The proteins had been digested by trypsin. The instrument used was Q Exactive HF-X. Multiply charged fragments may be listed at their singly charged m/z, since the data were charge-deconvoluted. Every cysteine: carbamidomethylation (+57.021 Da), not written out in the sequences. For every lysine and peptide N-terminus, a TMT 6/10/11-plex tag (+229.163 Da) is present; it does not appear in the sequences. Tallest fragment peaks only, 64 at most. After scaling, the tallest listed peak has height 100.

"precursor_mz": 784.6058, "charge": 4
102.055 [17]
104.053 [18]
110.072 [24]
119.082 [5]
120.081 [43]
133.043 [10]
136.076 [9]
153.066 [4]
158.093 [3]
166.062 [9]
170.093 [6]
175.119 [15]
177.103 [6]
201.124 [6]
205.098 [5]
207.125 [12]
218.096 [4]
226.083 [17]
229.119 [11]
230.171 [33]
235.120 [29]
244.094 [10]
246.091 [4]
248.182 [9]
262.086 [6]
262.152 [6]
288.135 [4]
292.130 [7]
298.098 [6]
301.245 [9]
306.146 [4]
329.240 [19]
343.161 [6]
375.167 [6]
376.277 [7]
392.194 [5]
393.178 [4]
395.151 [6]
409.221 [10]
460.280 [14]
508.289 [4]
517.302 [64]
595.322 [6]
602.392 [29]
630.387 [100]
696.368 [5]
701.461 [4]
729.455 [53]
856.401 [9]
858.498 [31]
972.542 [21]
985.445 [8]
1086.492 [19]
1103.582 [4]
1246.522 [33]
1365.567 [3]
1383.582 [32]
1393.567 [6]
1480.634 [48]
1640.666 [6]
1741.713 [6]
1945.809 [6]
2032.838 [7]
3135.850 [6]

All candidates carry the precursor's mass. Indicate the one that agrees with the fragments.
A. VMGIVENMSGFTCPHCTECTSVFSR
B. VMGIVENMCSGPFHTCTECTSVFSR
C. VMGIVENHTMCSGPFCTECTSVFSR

It's A: VMGIVENMSGFTCPHCTECTSVFSR. b and y ion matches: 24 for A, 19 for B and 18 for C.

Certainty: secure, 99%
Ion assignments: 175.119 y1, 262.152 y2, 409.221 y3, 508.289 y4, 595.322 y5, 696.368 y6, 856.401 y7, 985.445 y8, 1086.492 y9, 1246.522 y10, 1383.582 y11, 1480.634 y12, 1640.666 y13, 1741.713 y14, 1945.809 y16, 2032.838 y17, 329.240 b1, 460.280 b2, 517.302 b3, 630.387 b4, 729.455 b5, 858.498 b6, 972.542 b7, 1103.582 b8, 158.093 y1-NH3, 392.194 y3-NH3, 1365.567 y11-H2O, 301.245 a1, 602.392 a4, 701.461 a5, 177.103 internal-GF-CO, 201.124 internal-VE-CO, 205.098 internal-GF, 207.125 internal-PH-CO, 218.096 internal-NM-CO, 226.083 internal-EN-H2O, 229.119 internal-VE, 235.120 internal-PH, 244.094 internal-EN, 246.091 internal-NM, 262.086 internal-TC, 288.135 internal-GFT-H2O, 292.130 internal-SGF, 298.098 internal-HC, 306.146 internal-GFT, 343.161 internal-VEN, 393.178 internal-SGFT, 395.151 internal-CPH, 102.055 immonium E, 104.053 immonium M, 110.072 immonium H, 120.081 immonium F, 133.043 immonium C(cam), 230.171 cleaved tag